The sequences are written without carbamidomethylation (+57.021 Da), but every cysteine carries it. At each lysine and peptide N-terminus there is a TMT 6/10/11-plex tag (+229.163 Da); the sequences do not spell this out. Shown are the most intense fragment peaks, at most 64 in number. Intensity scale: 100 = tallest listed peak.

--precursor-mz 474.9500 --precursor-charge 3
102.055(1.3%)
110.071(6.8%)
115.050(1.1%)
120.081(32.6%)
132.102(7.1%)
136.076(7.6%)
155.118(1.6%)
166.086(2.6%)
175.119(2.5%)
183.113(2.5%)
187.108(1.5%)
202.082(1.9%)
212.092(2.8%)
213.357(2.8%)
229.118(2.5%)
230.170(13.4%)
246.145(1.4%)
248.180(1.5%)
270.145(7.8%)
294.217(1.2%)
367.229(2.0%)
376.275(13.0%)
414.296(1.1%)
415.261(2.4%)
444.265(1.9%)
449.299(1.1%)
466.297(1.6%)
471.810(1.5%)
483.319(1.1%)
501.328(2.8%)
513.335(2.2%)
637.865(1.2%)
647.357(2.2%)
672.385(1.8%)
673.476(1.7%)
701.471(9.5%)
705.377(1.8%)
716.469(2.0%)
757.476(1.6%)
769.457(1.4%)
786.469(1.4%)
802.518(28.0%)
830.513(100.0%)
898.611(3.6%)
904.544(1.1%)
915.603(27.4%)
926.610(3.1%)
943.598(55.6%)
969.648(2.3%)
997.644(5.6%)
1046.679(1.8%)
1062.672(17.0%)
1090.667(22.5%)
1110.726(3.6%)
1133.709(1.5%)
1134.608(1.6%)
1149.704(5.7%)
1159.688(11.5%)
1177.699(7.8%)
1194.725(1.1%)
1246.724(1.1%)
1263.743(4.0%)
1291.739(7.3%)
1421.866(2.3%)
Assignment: KNELFSNL (prob. 99%)
Formula: C59[13C]8H109N13[15N]2O18 | Theoretical neutral mass: 1421.8284 Da | Matched intensity: 76% | Bonds covered: 7 of 7 | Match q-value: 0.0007 | Stretches of unproven order: none
Labelled peaks: 102.055 -> imm E | 120.081 -> imm F | 132.102 -> y1 | 202.082 -> int SN | 229.118 -> y2-17 | 230.170 -> intact tag | 246.145 -> y2 | 294.217 -> b1^2+ | 637.865 -> b7-17^2+ | 673.476 -> a2 | 701.471 -> b2 | 802.518 -> a3 | 830.513 -> b3 | 915.603 -> a4 | 943.598 -> b4 | 1062.672 -> a5 | 1090.667 -> b5 | 1149.704 -> a6 | 1159.688 -> b6-18 | 1177.699 -> b6 | 1263.743 -> a7 | 1291.739 -> b7

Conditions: The biological material was derived from Homo sapiens. Sample conditions: material: esophageal biopsy; multiplexed: Barrett's esophagus, paired adjacent normal and non-Barrett's control biopsies. Proteins were subjected to digestion with trypsin. Mass spectrometer: Q Exactive HF-X. Fragment m/z values are singly charged equivalents where a charge could be assigned, and as recorded otherwise.